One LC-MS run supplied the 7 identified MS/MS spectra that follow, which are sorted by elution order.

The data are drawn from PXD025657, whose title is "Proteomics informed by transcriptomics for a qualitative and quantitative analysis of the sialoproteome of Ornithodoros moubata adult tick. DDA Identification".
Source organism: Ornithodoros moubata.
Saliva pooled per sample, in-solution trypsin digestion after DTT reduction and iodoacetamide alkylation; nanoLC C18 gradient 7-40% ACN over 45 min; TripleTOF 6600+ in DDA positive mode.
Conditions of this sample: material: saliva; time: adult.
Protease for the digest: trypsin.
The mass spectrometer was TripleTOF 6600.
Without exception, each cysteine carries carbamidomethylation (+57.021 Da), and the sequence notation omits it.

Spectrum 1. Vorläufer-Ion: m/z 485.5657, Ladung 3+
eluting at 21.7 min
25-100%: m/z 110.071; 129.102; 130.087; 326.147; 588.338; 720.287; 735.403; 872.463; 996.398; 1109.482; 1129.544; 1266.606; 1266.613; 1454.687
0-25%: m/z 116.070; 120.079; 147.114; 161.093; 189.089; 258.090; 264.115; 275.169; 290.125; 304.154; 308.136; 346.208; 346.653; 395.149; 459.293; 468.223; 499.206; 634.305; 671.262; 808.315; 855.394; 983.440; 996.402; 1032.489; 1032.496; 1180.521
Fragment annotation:
147.11	y(1)
275.17	y(2)
346.21	y(3)
459.29	y(4)
588.34	y(5)
735.40	y(6)
872.46	y(7)
1032.50	y(8)
1129.54	y(9)
1266.61	y(10)
189.09	b(2)
326.15	b(3)
720.29	b(6)
996.40	b(8)
1109.48	b(9)
1180.52	b(10)
129.10	y(1)-H2O
130.09	y(1)-NH3
308.14	b(3)-H2O
161.09	a(2)
1454.69	p
258.09	internal PC
395.15	internal HPC
671.26	internal PCHFE
110.07	immonium H
120.08	immonium F
Leading candidate: STHPCHFEIAQK
Confidence: secure
Mass error: -1.3 ppm; Explained intensity: 78%; Protein match: Vitellogenin-1 (A0A1Z5LIL2); Observed mass: 1453.675 Da

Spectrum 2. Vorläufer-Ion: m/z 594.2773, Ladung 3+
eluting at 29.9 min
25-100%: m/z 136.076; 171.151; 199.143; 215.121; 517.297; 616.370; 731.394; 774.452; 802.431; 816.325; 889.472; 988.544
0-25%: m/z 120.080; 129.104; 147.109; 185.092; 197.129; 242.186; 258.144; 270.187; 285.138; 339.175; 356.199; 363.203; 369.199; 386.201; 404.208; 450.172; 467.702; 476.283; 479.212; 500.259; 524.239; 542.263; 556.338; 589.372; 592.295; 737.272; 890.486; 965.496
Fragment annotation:
404.21	y(3)
517.30	y(4)
616.37	y(5)
731.39	y(6)
802.43	y(7)
965.50	y(8)
542.26	b(5)
816.33	b(7)
129.10	y(1)-H2O
258.14	y(2)-NH3
386.20	y(3)-H2O
524.24	b(5)-H2O
136.08	immonium Y
Leading candidate: EINQGCNYADVIEQK
Confidence: secure
Mass error: +0.2 ppm; Explained intensity: 43%; Protein match: Salivary lipocalin (TSGP1, F6K8G8); Observed mass: 1779.810 Da

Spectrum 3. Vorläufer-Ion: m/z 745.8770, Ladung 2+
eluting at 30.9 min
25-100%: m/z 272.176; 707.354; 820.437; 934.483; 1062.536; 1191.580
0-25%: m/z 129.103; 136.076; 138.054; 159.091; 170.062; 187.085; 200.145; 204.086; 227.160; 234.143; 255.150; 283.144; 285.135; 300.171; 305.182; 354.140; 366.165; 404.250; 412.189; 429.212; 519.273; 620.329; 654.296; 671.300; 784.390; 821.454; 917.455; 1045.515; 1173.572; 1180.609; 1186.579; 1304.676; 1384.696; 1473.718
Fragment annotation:
234.14	y(2)
305.18	y(3)
404.25	y(4)
519.27	y(5)
620.33	y(6)
707.35	y(7)
820.44	y(8)
934.48	y(9)
1062.54	y(10)
1191.58	y(11)
1304.68	y(12)
300.17	b(2)
429.21	b(3)
784.39	b(6)
1186.58	b(10)
129.10	y(1)-H2O
917.46	y(9)-NH3
1045.52	y(10)-NH3
1173.57	y(11)-H2O
654.30	b(5)-NH3
272.18	a(2)
159.09	immonium W
Leading candidate: WIEQNISTDVASK
Confidence: secure
Mass error: -1.2 ppm; Explained intensity: 79%; Protein match: Triosephosphate isomerase (A0A1Z5KWQ3); Observed mass: 1489.739 Da

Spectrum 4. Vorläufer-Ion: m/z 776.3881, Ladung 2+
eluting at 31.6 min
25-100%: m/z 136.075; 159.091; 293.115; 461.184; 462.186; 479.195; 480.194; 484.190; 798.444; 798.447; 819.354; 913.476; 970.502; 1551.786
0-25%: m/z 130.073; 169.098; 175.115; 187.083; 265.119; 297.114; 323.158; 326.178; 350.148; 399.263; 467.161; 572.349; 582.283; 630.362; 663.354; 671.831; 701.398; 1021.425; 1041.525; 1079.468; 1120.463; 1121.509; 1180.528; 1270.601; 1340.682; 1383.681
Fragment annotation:
630.36	y(5)
913.48	y(8)
970.50	y(9)
1041.53	y(10)
1270.60	y(12)
1383.68	y(13)
169.10	b(2)
582.28	b(6)
1551.79	p
Leading candidate: APLDNAGPADIDNIR
Confidence: probable
Mass error: -4.7 ppm; Explained intensity: 26%; Protein match: transketolase (A0A1Z5L5M7); Observed mass: 1550.762 Da

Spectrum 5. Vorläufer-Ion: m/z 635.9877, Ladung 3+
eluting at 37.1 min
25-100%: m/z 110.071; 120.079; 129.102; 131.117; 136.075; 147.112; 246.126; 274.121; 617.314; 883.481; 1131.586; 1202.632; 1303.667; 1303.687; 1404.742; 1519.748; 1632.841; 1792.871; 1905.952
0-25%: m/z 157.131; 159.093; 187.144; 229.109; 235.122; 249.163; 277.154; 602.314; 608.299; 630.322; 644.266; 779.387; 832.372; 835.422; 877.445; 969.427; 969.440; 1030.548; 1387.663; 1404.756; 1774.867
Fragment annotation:
147.11	y(1)
630.32	y(5)
883.48	y(7)
1030.55	y(8)
1131.59	y(9)
1202.63	y(10)
1303.69	y(11)
1404.74	y(12)
1519.75	y(13)
1632.84	y(14)
1792.87	y(15)
274.12	b(2)
129.10	y(1)-H2O
1774.87	y(15)-H2O
246.13	a(2)
1905.95	p
120.08	immonium F
159.09	immonium W
Leading candidate: ICIDTTATFPRPEWAK
Confidence: secure
Mass error: -2.2 ppm; Explained intensity: 63%; Protein match: Heme lipoprotein (A0A1Z5LBS2); Observed mass: 1904.941 Da

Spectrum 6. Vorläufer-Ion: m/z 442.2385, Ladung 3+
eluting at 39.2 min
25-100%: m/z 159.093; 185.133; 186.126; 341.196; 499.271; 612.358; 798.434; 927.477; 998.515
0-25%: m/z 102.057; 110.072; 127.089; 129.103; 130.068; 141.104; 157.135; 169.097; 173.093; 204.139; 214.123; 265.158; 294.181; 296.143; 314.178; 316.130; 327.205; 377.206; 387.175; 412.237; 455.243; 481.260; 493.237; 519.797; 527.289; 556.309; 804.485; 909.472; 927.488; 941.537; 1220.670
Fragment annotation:
204.14	y(2)
341.20	y(3)
412.24	y(4)
499.27	y(5)
612.36	y(6)
798.43	y(7)
927.48	y(8)
998.52	y(9)
556.31	y(10)^2
214.12	b(2)
327.21	b(3)
527.29	b(5)
129.10	y(1)-H2O
481.26	y(5)-H2O
909.47	y(8)-H2O
455.24	y(8)-H2O^2
186.13	a(2)
314.18	internal LAE
316.13	internal EW
102.06	immonium E
110.07	immonium H
159.09	immonium W
Leading candidate: NVLAEWLSAHGK
Confidence: secure
Mass error: +0.1 ppm; Explained intensity: 77%; Protein match: Phosphoglycerate mutase (A0A1Z5LD41); Observed mass: 1323.694 Da

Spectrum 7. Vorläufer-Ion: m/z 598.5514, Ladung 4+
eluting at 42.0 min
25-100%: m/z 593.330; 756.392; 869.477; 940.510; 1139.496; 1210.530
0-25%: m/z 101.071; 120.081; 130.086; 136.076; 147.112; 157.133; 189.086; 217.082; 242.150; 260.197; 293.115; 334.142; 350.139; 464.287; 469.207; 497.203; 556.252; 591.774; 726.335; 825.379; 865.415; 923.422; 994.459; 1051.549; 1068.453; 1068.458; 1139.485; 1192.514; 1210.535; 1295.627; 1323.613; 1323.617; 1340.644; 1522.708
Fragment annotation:
147.11	y(1)
260.20	y(2)
464.29	y(4)
593.33	y(5)
756.39	y(6)
869.48	y(7)
940.51	y(8)
217.08	b(2)
825.38	b(7)
1068.46	b(9)
1139.50	b(10)
1210.54	b(11)
1323.62	b(12)
726.34	b(13)^2
1522.71	b(14)
130.09	y(1)-NH3
1051.55	y(9)-NH3
1192.51	b(11)-H2O
189.09	a(2)
1295.63	a(12)
242.15	internal LQ
293.12	internal YE
334.14	internal EGF
497.20	internal YEGF
101.07	immonium Q
120.08	immonium F
136.08	immonium Y
Leading candidate: SEEKDHVDQAALQAIYEGFIK
Confidence: secure
Mass error: +0.5 ppm; Explained intensity: 77%; Observed mass: 2390.176 Da